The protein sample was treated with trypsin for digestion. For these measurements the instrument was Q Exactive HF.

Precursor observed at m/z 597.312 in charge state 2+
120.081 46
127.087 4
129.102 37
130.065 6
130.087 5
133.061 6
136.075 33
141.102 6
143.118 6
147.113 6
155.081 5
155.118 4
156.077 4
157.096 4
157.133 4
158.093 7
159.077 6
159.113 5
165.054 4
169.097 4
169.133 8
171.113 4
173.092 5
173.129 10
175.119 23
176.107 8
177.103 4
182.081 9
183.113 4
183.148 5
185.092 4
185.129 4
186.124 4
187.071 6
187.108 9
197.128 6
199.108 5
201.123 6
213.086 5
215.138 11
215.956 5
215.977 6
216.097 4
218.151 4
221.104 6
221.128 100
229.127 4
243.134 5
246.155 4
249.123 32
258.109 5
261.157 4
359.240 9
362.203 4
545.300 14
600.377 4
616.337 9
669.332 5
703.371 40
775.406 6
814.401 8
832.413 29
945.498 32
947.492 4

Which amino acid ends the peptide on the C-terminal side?
Residue: arginine (R).

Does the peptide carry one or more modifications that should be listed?
No.

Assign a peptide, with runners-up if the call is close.
TFLESAGEIAR [secure]

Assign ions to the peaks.
175.119: y1+ +R, 246.155: y2+ +A, 359.240: y3+ +I, 545.300: y5+ +GE, 616.337: y6+ +A, 703.371: y7+ +S, 832.413: y8+ +E, 945.498: y9+ +L, 249.123: b2+ +TF, 362.203: b3+ +L, 158.093: y1-NH3+, 229.127: y2-NH3+, 814.401: y8-H2O+, 221.128: a2+, 157.133: int IA-CO, 159.077: int SA, 185.129: int IA, 187.071: int GE, 215.138: int LE-CO, 216.097: int SAG, 243.134: int LE, 258.109: int AGE, 261.157: int FL, 120.081: imm(F)

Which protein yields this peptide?
Mannan endo-1,6-alpha-mannosidase C1198.07c (IFM60648_01030, A0ABQ0ZT92, Aspergillus lentulus), residues 268 to 278; number of other genes with the same peptide: 4.

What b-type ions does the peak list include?
b2 and b3.

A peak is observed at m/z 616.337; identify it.
At m/z 616.337: y6+, corresponding to the last 6 residues (AGEIAR), charge 1+.

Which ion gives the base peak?
m/z 221.128 is labelled a2+, which refers to the first 2 residues (TF), charge 1+, minus CO.